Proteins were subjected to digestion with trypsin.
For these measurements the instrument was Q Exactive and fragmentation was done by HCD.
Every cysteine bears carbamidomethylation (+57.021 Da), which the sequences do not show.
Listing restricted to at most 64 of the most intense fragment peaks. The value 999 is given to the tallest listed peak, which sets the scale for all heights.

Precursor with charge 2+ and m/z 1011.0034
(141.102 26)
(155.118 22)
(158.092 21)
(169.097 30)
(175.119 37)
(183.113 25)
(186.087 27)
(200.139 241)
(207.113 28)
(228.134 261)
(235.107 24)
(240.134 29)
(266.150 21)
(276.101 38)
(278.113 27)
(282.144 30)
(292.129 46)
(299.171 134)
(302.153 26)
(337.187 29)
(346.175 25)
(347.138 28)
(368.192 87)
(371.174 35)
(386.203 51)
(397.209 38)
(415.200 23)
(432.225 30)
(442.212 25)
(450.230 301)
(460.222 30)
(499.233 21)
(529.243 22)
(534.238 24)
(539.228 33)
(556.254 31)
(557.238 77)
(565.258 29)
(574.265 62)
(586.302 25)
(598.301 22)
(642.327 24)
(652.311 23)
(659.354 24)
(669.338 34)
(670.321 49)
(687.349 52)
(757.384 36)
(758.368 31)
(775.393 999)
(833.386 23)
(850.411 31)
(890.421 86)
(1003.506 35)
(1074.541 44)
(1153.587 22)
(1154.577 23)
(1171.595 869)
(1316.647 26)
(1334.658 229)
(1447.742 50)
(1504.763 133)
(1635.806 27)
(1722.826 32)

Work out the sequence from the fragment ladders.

The 2+ precursor ion, m/z 1011.0034, has neutral mass 2019.992 Da.

y fragments, read from the C-terminus, starting with one water and one proton (19.018):
y1 175.119: +156.101 = R
y? 450.230: +275.111 = maybe F + Q, or K + M(+15.99), or M(+15.99) + Q; order not shown
y? 565.258: +115.028 = D
y? 775.393: +210.135 = maybe L/I + P; order not shown
y? 890.421: +115.028 = D
y? 1003.506: +113.085 = L/I
y? 1074.541: +71.035 = A
y? 1171.595: +97.054 = P
y? 1334.658: +163.063 = Y
y? 1447.742: +113.084 = L/I
y? 1504.763: +57.021 = G
y? 1635.806: +131.043 = M
y? 1722.826: +87.020 = S
The whole peptide (MH+) lies 298.17 above the last y ion, matching a gap that this step does not resolve

b-ion series, N-terminus onward, starting at 1.007 (a proton):
b2 228.134: +227.127 = maybe A + R, or L/I + N, or Q + V; order not shown
b3 299.171: +71.037 = A
b4 386.203: +87.032 = S
b6 574.265: +188.062 = maybe G + M, or S + T; order not shown
b7 687.349: +113.084 = L/I
b8 850.411: +163.062 = Y

Reading, N- to C-terminus: <227.127>ASMGLYPALD<210.135>D<275.111>R (unresolved stretches are given as masses). Mass does not tell L from I, so L stands for either.

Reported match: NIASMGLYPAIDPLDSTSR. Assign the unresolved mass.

227.127 = NI (calculated 227.127)
210.135 = PL (calculated 210.137)
275.111 = STS (calculated 275.112)
Peptide mass: 2019.994 Da (calculated).

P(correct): 99%
Fragment assignments: 175.119 y(1); 450.230 y(4); 565.258 y(5); 775.393 y(7); 890.421 y(8); 1003.506 y(9); 1074.541 y(10); 1171.595 y(11); 586.302 y(11)^2; 1334.658 y(12); 1447.742 y(13); 1504.763 y(14); 1635.806 y(15); 1722.826 y(16); 228.134 b(2); 299.171 b(3); 386.203 b(4); 574.265 b(6); 687.349 b(7); 850.411 b(8); 158.092 y(1)-17; 346.175 y(3)-17; 432.225 y(4)-18; 757.384 y(7)-18; 758.368 y(7)-17; 1153.587 y(11)-18; 1154.577 y(11)-17; 1316.647 y(12)-18; 282.144 b(3)-17; 368.192 b(4)-18; 499.233 b(5)-18; 556.254 b(6)-18; 557.238 b(6)-17; 669.338 b(7)-18; 670.321 b(7)-17; 833.386 b(8)-17; 200.139 a(2); 659.354 a(7); 141.102 internal-PA-28; 169.097 internal-PA; 276.101 internal-SMG; 302.153 internal-MGL; 347.138 internal-ASMG; 397.209 internal-PAID